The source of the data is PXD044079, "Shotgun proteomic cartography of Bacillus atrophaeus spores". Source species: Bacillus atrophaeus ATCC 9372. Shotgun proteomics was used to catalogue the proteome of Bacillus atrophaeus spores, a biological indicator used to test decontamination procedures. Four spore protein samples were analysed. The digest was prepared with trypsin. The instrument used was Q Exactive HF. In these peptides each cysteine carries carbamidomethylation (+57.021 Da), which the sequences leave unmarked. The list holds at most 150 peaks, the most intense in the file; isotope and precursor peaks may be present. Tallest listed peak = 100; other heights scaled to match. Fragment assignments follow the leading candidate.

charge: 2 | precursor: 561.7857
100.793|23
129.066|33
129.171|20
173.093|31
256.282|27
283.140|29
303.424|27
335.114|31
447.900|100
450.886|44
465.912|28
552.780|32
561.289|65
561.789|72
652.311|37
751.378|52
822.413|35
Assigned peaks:
- 652.311: y6
- 751.378: y7
- 822.413: y8
- 129.066: b2
- 283.140: b4-18
- 552.780: prec-18^2
- 561.789: prec^2
Sequences that fit:
1. AGATAVTTSDTK: probable
Mods: none; Calculated monoisotopic mass: 1121.5564 Da; Precursor error: +0.4 ppm; Matched intensity: 42%; Bond coverage: 4 of 11; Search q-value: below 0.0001; Taxon: Bacillus atrophaeus; Measured neutral mass: 1121.557 Da; Stretches of unproven order: A1-G2, A3-T4, T7-K12